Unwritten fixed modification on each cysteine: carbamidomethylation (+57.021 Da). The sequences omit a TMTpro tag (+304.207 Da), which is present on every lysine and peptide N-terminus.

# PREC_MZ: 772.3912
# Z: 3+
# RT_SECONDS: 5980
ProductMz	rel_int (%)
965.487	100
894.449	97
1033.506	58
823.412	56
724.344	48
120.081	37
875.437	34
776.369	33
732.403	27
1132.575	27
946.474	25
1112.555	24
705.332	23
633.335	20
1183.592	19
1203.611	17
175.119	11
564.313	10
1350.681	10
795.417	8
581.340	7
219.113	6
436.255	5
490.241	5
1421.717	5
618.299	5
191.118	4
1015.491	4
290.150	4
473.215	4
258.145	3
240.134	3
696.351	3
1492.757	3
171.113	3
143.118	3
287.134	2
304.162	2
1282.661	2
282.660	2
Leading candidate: MQCVAAFAVSAVASQWER
How sure: 99%
Matched intensity: 93%; Bonds covered: 17 of 17; From protein: Oxysterol-binding protein-related protein 1 (Osbpl1a, Q8K4M9); Observed mass: 2314.152 Da
Assignments: 965.487: b6+; 894.449: b5+; 1033.506: y9+; 823.412: b4+; 724.344: b3+; 120.081: immonium F; 875.437: y7+; 776.369: y6+; 1132.575: y10+; 946.474: y8+; 1112.555: b7+; 705.332: y5+; 1183.592: b8+; 1203.611: y11+; 175.119: y1+; 564.313: b2+; 1350.681: y12+; 795.417: a4+; 219.113: int(AF); 436.255: b1+; 490.241: y3+; 1421.717: y13+; 618.299: y4+; 191.118: int(AF-CO); 1015.491: y9-H2O+; 290.150: int(AAF); 473.215: y3-NH3+; 258.145: int(AVS); 240.134: int(AVS-H2O); 696.351: a3+; 1492.757: y14+; 171.113: int(VA); 143.118: int(VA-CO); 287.134: y2-NH3+; 304.162: y2+; 1282.661: b9+

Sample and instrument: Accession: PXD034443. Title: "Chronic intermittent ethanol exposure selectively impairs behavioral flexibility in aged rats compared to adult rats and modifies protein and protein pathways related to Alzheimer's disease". The biological source of the sample is Rattus norvegicus. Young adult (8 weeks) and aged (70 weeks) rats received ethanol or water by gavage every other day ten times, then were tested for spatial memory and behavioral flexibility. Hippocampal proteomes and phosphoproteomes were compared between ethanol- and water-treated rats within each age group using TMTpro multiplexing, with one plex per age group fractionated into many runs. Sample details: material: hippocampus; time: young adult (8 weeks old at start); tmt mix: ethanol gavage and water gavage rats; fraction: 20. Proteolytic enzyme: trypsin. Source instrument: Q Exactive HF.